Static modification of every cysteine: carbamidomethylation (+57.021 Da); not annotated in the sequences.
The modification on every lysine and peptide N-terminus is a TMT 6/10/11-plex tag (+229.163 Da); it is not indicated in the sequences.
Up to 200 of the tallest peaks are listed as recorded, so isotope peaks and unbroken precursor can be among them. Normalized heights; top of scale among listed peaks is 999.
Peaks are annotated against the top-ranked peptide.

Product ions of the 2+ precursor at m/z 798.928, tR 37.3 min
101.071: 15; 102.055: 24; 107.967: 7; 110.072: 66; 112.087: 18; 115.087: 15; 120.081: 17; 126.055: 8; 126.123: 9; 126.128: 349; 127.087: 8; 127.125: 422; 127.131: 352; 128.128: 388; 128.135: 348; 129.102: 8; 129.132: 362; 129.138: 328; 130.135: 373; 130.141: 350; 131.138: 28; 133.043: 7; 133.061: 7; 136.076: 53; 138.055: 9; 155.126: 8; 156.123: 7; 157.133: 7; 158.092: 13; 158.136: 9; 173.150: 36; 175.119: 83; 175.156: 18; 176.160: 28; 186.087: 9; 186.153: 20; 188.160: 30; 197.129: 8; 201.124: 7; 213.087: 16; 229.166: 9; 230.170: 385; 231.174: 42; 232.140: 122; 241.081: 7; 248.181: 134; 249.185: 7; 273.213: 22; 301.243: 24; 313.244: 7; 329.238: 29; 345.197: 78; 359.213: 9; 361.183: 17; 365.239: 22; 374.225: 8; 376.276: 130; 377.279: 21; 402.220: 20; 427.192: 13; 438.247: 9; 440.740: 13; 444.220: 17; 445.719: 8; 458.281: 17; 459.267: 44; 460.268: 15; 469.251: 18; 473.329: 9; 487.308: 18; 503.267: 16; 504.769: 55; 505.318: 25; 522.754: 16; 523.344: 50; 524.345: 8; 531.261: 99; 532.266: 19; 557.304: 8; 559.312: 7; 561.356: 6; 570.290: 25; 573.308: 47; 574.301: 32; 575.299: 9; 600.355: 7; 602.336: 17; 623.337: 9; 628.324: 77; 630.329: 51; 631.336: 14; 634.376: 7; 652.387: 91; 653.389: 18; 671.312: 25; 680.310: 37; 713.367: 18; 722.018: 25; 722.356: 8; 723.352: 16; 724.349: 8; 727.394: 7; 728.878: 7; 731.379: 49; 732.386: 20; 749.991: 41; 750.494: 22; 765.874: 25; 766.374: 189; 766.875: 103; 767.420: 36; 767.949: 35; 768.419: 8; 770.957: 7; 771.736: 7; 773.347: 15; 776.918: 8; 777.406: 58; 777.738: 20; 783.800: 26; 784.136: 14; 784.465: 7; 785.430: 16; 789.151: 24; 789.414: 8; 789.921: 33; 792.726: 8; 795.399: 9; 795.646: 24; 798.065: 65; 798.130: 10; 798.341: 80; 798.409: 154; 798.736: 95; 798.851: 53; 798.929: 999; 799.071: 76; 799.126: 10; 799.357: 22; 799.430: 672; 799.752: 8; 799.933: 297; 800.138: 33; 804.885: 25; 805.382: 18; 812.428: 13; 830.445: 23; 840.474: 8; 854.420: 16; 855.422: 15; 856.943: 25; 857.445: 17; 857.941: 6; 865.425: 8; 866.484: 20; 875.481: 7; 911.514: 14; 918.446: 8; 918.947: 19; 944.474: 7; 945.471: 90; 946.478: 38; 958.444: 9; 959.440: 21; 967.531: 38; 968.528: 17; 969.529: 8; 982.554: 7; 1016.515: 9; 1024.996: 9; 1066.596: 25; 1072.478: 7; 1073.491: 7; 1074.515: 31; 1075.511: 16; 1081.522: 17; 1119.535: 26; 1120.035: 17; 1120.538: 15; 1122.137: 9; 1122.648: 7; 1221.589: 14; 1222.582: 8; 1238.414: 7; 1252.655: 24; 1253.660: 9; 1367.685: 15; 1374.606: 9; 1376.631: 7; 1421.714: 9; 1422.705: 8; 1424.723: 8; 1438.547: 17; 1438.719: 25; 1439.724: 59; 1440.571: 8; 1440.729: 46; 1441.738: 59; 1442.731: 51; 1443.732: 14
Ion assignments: 102.055: immonium E; 120.081: immonium F; 126.123: reporter ion; 126.128: reporter ion; 127.125: reporter ion; 127.131: reporter ion; 128.128: reporter ion; 128.135: reporter ion; 129.132: reporter ion; 129.138: reporter ion; 130.135: reporter ion; 130.141: reporter ion; 131.138: reporter ion; 230.170: whole tag; 231.174: whole tag iso1; 345.197: b1; 374.225: a2; 376.276: y1; 377.279: y1 iso1; 402.220: b2; 503.267: a3; 523.344: y2; 524.345: y2 iso1; 531.261: b3; 532.266: b3 iso1; 602.336: a4; 630.329: b4; 631.336: b4 iso1; 634.376: y3-H2O; 652.387: y3; 653.389: y3 iso1; 713.367: b5-H2O; 731.379: b5; 732.386: b5 iso1; 767.420: y4; 768.419: y4 iso1; 789.921: prec-H2O^2; 798.929: prec^2; 812.428: b6-H2O; 830.445: b6; 866.484: y5; 945.471: b7; 946.478: b7 iso1; 967.531: y6; 968.528: y6 iso1; 969.529: y6 iso2; 1066.596: y7; 1074.515: b8; 1075.511: b8 iso1; 1221.589: b9; 1252.655: y9; 1253.660: y9 iso1
Likeliest peptide: DGEVTVDEFK (90%)
Molecular formula: C65[13C]8H115N13[15N]2O24
Theoretical neutral mass: 1595.8448 Da
Share of listed intensity explained: 57%
Residues whose order the peaks leave open: none

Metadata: Derived from Eriocheir sinensis. Experimental condition: material: androgenic gland. Digestion of the proteins employed trypsin. Recorded with HCD fragmentation (instrument: Q Exactive HF).